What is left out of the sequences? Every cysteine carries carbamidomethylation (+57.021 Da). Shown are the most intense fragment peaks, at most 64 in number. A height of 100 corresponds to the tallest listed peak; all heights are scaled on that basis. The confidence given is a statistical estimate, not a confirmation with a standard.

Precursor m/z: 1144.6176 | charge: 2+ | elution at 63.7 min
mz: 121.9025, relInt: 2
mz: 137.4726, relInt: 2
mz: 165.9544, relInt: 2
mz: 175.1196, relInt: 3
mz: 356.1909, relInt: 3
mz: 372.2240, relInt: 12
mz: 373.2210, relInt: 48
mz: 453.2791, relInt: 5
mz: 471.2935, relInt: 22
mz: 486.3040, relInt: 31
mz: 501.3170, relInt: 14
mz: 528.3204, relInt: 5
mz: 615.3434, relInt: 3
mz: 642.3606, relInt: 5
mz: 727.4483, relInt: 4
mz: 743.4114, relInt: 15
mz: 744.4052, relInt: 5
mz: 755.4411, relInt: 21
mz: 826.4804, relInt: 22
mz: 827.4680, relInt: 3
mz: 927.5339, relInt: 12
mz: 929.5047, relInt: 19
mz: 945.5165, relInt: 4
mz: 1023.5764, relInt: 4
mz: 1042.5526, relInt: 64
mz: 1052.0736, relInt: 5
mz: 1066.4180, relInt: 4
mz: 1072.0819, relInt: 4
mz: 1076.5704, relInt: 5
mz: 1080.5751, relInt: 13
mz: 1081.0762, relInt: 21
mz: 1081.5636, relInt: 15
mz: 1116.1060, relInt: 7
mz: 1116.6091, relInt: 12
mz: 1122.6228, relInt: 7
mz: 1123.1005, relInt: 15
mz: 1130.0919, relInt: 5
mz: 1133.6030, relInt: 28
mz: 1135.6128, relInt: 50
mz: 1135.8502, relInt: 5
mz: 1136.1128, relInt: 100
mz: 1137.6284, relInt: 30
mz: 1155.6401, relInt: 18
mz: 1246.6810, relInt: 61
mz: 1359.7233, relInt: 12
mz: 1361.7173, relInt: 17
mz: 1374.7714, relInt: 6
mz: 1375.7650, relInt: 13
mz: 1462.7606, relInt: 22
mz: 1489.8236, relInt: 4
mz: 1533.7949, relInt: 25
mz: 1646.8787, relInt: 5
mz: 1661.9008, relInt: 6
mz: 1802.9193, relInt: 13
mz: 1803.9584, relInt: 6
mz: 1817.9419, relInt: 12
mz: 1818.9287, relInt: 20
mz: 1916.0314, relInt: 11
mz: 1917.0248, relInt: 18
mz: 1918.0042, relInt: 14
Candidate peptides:
#1 KGSVVGNLATDLGFSVQELPTR [very strong, 99%]
PTMs: none; Monoisotopic mass: 2287.2172 Da; Mass error: +1.5 ppm; Explained intensity: 81%; Cleavages seen: 18 of 21; Stretches of unproven order: S3-V4, S15-V16, P20-T21
Annotation: y1 at 175.12, y3-NH3 at 356.19, b4 at 372.22, y3 at 373.22, b5-H2O at 453.28, b5 at 471.29, y4 at 486.30, b6 at 528.32, y5 at 615.34, b7 at 642.36, a8 at 727.45, y6 at 743.41, b8 at 755.44, b9 at 826.48, b10 at 927.53, y8 at 929.50, b11 at 1042.55, y20++ at 1052.07, y9 at 1076.57, y21++ at 1080.58, y21++ iso1 at 1081.08, y10 at 1133.60, precursor-H2O++ at 1135.61, precursor-NH3++ at 1136.11, b12-H2O at 1137.63, b12 at 1155.64, y11 at 1246.68, b14 at 1359.72, y12 at 1361.72, y13 at 1462.76, y14 at 1533.79, y15 at 1646.88, b18 at 1802.92, y17 at 1817.94, b19 at 1916.03, y18 at 1917.02

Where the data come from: Sampled organism(s): Homo sapiens. Method used for fragmentation: HCD.